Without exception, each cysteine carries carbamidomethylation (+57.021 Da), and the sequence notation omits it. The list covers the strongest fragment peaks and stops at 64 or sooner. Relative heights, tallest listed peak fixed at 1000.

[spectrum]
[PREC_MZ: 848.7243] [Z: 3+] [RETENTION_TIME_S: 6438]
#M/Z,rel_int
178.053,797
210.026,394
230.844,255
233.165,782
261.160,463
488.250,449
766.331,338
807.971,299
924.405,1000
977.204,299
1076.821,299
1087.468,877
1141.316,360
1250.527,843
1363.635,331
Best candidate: LFFQHQGDHALYYGTYDEPSR
Reliability: fairly confident
Modified residues: none
Monoisotopic mass: 2543.1506 Da
Intensity explained: 65%
Bond coverage: 7 of 20
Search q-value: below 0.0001
Protein: Ribosomal protein S8 (LtaPh_1808100, A0A640KDX6)
Protein's organism: Leishmania tarentolae
Order not shown by the fragments: L1-F2, F3-A10, G14-T15, Y16-D17, E18-R21
Ion assignments: 233.165 = a2, 261.160 = b2, 488.250 = y4, 766.331 = y6, 924.405 = y8, 1087.468 = y9, 1250.527 = y10, 1363.635 = y11

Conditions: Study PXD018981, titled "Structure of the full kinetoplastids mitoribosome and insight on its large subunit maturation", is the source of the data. The study covers Leishmania tarentolae and Trypanosoma cruzi cruzi. Protease used: trypsin. The instrument was Q Exactive, and the fragmentation method was HCD.